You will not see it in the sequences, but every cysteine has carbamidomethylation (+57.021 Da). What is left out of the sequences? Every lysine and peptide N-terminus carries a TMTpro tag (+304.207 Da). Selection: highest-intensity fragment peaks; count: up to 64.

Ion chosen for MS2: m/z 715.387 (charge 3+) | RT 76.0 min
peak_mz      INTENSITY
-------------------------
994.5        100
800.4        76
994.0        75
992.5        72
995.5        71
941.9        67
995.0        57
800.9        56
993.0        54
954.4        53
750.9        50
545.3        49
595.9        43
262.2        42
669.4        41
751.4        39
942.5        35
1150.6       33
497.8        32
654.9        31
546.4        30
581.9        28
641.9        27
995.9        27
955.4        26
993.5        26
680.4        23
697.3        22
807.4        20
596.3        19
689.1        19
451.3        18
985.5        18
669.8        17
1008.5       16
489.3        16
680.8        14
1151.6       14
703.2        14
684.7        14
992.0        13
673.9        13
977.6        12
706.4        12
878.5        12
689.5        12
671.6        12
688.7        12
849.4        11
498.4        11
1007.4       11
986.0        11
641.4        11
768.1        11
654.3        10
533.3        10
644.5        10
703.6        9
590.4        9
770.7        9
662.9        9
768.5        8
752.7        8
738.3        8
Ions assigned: 262.2 y(2)+; 497.8 b(5)++; 545.3 y(5)+; 595.9 b(7)++; 669.4 b(8)++; 750.9 b(9)++; 800.4 b(10)++; 807.4 y(7)+; 849.4 b(11)++ or b(4)-NH3+; 941.9 b(13)++; 954.4 y(8)+; 955.4 y(8)+ 13C; 985.5 b(14)++; 994.5 b(5)+; 1150.6 y(10)+; 1151.6 y(10)+ 13C
Sequences that fit:
1) YRELQPVFYVPGESR (high, 99%)
Elemental formula: C93[13C]7H151N23[15N]2O27 | Theoretical neutral mass: 2143.1387 Da | Backbone bonds with an ion: 7 of 14 | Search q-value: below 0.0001 | Species: Streptomyces formicae

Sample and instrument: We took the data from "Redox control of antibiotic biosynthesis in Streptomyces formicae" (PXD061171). The sample originates from Streptomyces formicae. Experimental condition: material: whole-cell biomass; medium: SFM agar; time: 5 days growth. Peptides were produced with trypsin as the protease. MS2 spectra: CID, acquired on Orbitrap Eclipse. MS2 resolution: low (0.5 m/z tolerance).